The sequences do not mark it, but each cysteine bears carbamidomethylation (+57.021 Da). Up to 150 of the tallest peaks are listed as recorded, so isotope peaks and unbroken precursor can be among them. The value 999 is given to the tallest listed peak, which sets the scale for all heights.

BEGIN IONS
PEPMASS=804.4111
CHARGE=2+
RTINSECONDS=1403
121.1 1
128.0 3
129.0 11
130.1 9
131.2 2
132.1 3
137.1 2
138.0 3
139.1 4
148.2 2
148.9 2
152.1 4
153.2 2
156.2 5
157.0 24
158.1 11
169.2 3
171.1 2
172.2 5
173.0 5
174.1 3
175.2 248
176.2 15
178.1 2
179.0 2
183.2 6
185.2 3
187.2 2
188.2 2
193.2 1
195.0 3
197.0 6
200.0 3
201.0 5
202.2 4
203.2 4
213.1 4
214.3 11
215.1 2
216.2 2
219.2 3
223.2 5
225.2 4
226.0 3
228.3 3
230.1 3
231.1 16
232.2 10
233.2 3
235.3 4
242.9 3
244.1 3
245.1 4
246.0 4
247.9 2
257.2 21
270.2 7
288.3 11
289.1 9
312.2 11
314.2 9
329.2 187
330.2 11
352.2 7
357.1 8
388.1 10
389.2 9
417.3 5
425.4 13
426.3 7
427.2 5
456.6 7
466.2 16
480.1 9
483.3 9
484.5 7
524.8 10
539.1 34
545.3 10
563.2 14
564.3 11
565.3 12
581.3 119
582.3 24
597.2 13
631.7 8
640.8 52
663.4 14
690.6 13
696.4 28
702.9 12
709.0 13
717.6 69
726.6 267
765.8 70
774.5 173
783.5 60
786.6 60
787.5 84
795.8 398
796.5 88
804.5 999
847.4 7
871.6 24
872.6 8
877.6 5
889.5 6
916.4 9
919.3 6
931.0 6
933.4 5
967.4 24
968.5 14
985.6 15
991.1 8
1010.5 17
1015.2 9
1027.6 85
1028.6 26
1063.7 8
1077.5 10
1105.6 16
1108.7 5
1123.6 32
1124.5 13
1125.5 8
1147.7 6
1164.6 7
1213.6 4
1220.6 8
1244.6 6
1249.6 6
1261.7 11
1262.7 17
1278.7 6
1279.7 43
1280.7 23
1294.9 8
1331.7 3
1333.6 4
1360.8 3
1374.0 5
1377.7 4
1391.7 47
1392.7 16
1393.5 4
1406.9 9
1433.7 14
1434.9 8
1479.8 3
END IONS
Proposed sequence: RGDHDVAFEHLRR
Conf.: almost certain, 99%
Not ruled out: -
Modified residues: none
Molecular formula: C68H106N26O20
Calculated mass: 1606.8077 Da
Precursor neutral mass: 1606.808 Da
Fragment annotation: 157.0 = y1-H2O; 175.2 = y1; 214.3 = b2; 312.2 = b3-NH3; 314.2 = y2-NH3; 329.2 = b3; 466.2 = b4; 563.2 = b5-H2O; 581.3 = b5 or y4; 663.4 = b6-NH3; 726.6 = y12++; 795.8 = p-H2O++; 1027.6 = y8; 1028.6 = y8 13C; 1261.7 = y10-H2O; 1262.7 = y10-NH3; 1279.7 = y10; 1280.7 = y10 13C

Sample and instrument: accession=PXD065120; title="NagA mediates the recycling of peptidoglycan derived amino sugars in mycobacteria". The material is from Mycolicibacterium smegmatis. Experimental condition: material: whole cells; medium: Middlebrook 7H9; time: mid-exponential phase (OD600 0.8); genotype: nagA deletion mutant. Proteins were digested with trypsin. The experiment used Orbitrap Fusion as its mass spectrometer. Low-resolution MS/MS; allow 0.5 m/z on fragment masses.